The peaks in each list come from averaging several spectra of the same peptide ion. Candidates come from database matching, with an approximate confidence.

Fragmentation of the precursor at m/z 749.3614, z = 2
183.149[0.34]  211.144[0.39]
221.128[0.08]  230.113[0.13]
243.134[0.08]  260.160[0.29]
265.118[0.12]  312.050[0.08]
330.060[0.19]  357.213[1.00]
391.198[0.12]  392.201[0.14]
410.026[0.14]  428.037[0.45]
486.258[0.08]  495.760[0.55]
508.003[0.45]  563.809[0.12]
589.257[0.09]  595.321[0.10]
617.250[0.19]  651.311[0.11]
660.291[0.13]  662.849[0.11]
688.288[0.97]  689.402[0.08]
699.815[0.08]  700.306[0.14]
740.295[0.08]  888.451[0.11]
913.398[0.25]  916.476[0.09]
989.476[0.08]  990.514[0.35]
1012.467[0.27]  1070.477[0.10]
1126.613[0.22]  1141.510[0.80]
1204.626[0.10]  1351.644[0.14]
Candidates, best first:
1. TFC[+57.0215]AHAPGAVEPLQ, confident
PTMs: carbamidomethylation on C3 | Molecular formula: C66H100N18O20S | Calculated mass: 1496.7082 Da | Matched intensity: 55% | From protein: NADH-quinone oxidoreductase subunit F (nuoF, P31979) | Organism: Escherichia coli | Order taken from the database: T1-H5, P7-A9
Ion assignments: 183.149 (internal PL-CO), 211.144 (internal PL), 221.128 (a2), 243.134 (y2-NH3), 260.160 (y2), 357.213 (y3), 486.258 (y4), 589.257 (a5), 617.250 (b5), 660.291 (a6), 688.288 (b6), 913.398 (b9), 1012.467 (b10), 1141.510 (b11), 1351.644 (b13)

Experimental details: Sampled organism(s): Escherichia coli. These are HCD spectra.